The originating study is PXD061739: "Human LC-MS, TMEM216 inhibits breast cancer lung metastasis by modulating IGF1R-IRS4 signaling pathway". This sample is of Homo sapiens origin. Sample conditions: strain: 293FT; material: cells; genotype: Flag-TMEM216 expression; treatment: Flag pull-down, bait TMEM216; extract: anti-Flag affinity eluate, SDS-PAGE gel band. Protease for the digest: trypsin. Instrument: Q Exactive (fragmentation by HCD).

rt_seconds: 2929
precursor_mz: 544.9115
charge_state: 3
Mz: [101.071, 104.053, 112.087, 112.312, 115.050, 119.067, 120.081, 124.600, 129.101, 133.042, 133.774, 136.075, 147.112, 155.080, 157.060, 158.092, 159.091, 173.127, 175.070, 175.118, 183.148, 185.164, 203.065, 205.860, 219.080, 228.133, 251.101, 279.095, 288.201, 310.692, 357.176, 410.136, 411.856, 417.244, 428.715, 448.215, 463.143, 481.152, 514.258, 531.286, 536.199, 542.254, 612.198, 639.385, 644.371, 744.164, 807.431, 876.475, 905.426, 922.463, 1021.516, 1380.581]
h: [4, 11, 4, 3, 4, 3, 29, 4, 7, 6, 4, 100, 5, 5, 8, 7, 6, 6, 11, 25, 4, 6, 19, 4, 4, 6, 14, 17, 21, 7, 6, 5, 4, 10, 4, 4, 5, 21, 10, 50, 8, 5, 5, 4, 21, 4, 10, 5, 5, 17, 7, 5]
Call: SDYDMVDYLNELR
Match probability: 99%
Mods: none
Elemental formula: C70H105N17O26S
Monoisotopic mass: 1631.7137 Da
Mass error: -0.7 ppm
Explained intensity: 70%
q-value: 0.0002
From protein: Importin subunit beta-1 (KPNB1, Q14974)
Species: Homo sapiens
Observed mass: 1631.713 Da
Stretches of unproven order: S1-D2, Y3-D4
Fragment annotation: Y immonium 136.075 | y4 531.286 | y1 175.118 | y5 644.371 | b4 481.152 | y2 288.201 | b2 203.065 | int(DY) 279.095 | y7 922.463 | int(DY-CO) 251.101 | a2 175.070 | M immonium 104.053 | y3 417.244 | y4-NH3 514.258 | y6 807.431 | y1-NH3 158.092 | int(LNE) 357.176 | int(LN) 228.133 | y7-NH3 905.426 | b5 612.198 | b4-H2O 463.143 | int(YDM) 410.136 | R-NH3 immonium 112.087